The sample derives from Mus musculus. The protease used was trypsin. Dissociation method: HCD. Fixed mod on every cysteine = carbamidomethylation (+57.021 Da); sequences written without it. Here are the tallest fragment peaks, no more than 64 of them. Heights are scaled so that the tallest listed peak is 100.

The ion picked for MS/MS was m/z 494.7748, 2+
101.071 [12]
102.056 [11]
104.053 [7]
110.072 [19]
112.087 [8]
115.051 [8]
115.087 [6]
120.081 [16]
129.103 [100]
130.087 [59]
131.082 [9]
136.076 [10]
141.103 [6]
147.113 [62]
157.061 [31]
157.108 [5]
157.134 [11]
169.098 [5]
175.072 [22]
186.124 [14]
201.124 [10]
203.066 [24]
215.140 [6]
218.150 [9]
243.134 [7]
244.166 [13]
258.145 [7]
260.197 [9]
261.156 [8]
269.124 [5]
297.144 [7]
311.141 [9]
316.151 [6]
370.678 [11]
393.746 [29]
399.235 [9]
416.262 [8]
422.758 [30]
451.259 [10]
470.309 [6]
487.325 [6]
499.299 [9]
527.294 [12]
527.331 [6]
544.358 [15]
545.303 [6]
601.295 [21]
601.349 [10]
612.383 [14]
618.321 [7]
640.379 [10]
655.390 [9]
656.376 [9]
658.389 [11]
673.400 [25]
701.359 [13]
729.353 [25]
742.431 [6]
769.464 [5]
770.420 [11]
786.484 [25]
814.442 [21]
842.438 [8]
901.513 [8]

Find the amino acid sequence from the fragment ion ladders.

Precursor neutral mass is 987.535 Da (m/z 494.7748, charge state 2+).

y ladder, starting at 19.018 for water plus a proton, read from the C-terminus:
y1 147.113: +128.095 = K
y2 260.197: +113.084 = L/I
y4 544.358: +284.161 = a gap that could be Q + R
y5 673.400: +129.042 = E
y6 786.484: +113.084 = L/I
y7 901.513: +115.029 = D
End of the y ladder to MH+: 87.03 = S

b series, N-terminal residue first, counted from a proton (1.007):
b2 203.066: +202.059 = a gap that could be A + M, or D + S
b3 316.151: +113.085 = L/I
b5 601.295: +285.144 = a gap that could be E + R, or V + W
b6 729.353: +128.058 = Q
b7 842.438: +113.085 = L/I
MH+ less water exceeds the last b ion by 128.09, corresponding to K

The complement of y 544.358 lies 156.10 from b 601.295: R

The matched peptide is SDLERQLK, calculated mass 987.535 Da. The masses do not tell L from I, so that choice is not read from the ladders.

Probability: 0.99
Explained peaks:
101.071 → immonium Q
102.056 → immonium E
112.087 → immonium R-NH3
129.103 → y1-H2O
130.087 → y1-NH3
147.113 → y1
175.072 → a2
203.066 → b2
215.140 → int. LE-CO
243.134 → int. LE
260.197 → y2
316.151 → b3
393.746 → y6++
399.235 → int. LER
451.259 → y7++
527.294 → int. LERQ
527.331 → y4-NH3
544.358 → y4
601.295 → b5
655.390 → y5-H2O
656.376 → y5-NH3
673.400 → y5
701.359 → a6
729.353 → b6
769.464 → y6-NH3
786.484 → y6
814.442 → a7
842.438 → b7
901.513 → y7